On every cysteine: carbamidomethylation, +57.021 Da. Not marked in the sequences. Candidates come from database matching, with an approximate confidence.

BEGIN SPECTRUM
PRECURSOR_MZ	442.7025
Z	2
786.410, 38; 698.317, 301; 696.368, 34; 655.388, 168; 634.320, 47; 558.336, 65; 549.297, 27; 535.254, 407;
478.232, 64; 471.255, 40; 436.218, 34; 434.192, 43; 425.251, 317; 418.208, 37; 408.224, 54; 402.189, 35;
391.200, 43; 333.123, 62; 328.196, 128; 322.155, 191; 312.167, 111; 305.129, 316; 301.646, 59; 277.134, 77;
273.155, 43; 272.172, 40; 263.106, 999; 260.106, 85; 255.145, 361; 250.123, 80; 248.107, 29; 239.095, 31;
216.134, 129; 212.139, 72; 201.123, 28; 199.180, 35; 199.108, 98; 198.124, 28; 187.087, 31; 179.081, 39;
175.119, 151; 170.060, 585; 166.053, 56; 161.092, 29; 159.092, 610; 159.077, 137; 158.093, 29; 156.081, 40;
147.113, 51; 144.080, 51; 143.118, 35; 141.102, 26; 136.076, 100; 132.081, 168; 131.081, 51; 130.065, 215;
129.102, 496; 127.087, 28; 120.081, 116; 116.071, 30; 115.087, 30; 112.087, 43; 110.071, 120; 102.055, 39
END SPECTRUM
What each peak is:
  166.053 y(1)+ +M[+15.9949]
  263.106 y(2)+ +P
  391.200 y(3)+ +K
  478.232 y(4)+ +S
  535.254 y(5)+ +G
  698.317 y(6)+ +Y
  102.055 y(1)-CH4SO+
  199.108 y(2)-CH4SO+
  471.255 y(5)-CH4SO+
  634.320 y(6)-CH4SO+
  322.155 a(2)+
  434.192 prec-NH3++
  255.145 internal-GSK-H2O
  273.155 internal-GSK
  436.218 internal-YGSK
  136.076 imm Y
  159.092 imm W
Interpretation: WYGSKPM[+15.9949] (0.90); or WYGSKP[+15.9949]M (0.05)
Same sequence; the site is what is uncertain.
Mods: oxidation on M7; Chemical formula: C41H57N9O11S; Mass error: +0.7 ppm; Matched intensity: 43%; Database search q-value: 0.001; Source protein: Alpha-2-antiplasmin isoform X1 (serpinf2.L, A0A1L8HD88); Location: 318-324; Order not fixed by the main ion series: none

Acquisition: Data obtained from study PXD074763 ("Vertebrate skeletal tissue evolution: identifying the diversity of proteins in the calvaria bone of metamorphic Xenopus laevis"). This one is from Xenopus laevis. Sample details: material: calvaria bone (frontoparietal); time: stage NF60 (metamorphic tadpole). Enzyme: trypsin. Instrument used: Q Exactive HF-X. Fragment m/z values are singly charged equivalents where a charge could be assigned, and as recorded otherwise.